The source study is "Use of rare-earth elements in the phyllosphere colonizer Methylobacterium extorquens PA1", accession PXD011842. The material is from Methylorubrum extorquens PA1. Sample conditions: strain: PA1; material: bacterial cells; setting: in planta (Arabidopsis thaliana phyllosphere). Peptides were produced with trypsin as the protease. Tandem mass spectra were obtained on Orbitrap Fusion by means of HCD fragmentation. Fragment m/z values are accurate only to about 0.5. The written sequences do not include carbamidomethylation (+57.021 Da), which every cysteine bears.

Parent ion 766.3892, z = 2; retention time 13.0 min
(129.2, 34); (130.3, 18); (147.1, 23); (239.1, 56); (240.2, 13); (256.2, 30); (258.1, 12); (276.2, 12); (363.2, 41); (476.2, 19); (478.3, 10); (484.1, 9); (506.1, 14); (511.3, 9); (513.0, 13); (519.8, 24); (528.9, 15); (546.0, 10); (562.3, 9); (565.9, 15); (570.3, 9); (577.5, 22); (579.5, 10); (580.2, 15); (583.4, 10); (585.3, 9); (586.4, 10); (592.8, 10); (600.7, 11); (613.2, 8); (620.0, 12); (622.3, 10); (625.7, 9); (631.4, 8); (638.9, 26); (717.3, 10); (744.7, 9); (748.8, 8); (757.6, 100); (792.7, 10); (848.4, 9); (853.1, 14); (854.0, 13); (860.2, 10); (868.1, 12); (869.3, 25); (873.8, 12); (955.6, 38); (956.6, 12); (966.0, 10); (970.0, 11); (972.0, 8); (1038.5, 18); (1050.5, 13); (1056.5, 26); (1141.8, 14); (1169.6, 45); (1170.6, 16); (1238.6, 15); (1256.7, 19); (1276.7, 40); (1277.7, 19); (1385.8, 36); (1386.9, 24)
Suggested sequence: VRPESGNSGATLSEK (prob. 99%)
PTMs: none | Formula: C62H106N20O25 | Precursor mass error: +0.0 ppm | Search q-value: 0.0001 | Observed mass: 1530.764 Da
Peak assignments: 129.2 y1-H2O, 147.1 y1, 239.1 b2-NH3, 256.2 b2, 258.1 y2-H2O, 276.2 y2, 363.2 y3, 476.2 y4, 577.5 y5, 631.4 y6-NH3, 638.9 y13²⁺, 757.6 prec-H2O²⁺, 792.7 y8, 955.6 b10, 956.6 b10 13C, 1038.5 b11-H2O, 1050.5 y11, 1056.5 b11, 1169.6 b12, 1170.6 b12 13C, 1238.6 b13-H2O, 1256.7 b13, 1276.7 y13, 1277.7 y13 13C, 1385.8 b14, 1386.9 b14 13C